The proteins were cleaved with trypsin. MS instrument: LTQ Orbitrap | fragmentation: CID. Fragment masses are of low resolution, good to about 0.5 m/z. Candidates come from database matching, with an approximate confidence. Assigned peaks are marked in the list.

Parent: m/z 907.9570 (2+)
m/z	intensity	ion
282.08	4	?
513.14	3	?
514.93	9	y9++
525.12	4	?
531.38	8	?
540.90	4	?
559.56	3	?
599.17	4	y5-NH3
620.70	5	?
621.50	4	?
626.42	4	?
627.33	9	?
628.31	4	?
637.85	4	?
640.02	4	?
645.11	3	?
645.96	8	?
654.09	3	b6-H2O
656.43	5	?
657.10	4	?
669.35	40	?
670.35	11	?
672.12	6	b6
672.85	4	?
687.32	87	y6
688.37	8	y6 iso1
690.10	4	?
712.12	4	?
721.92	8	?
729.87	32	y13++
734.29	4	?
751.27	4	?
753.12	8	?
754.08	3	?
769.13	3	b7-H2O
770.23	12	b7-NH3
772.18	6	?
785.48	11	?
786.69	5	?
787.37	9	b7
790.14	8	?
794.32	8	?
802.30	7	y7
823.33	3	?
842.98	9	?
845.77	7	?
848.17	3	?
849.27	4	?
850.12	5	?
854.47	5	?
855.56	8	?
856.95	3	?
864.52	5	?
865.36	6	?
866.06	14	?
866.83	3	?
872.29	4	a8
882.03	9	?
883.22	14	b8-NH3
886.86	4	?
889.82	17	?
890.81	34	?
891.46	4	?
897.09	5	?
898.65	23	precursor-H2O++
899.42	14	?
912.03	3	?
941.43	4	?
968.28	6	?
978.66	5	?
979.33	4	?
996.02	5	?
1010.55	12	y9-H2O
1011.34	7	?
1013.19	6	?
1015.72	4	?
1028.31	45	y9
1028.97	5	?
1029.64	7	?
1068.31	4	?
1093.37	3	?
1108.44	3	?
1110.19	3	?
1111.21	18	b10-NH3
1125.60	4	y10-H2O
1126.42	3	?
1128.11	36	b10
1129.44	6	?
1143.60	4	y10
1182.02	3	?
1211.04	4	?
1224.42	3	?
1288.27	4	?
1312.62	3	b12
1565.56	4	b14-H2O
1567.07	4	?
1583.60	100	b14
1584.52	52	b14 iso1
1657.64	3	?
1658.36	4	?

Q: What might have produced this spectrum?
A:
1. INENSNDILDAIRDGR, probability 99%

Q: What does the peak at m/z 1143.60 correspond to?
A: The ion at m/z 1143.60 is y10, corresponding to the last 10 residues (DILDAIRDGR), charge 1+.

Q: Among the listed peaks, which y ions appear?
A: y6, y7, y9, y10 and y13.

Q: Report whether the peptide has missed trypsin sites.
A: No cut occurred after R13, so the count is 1.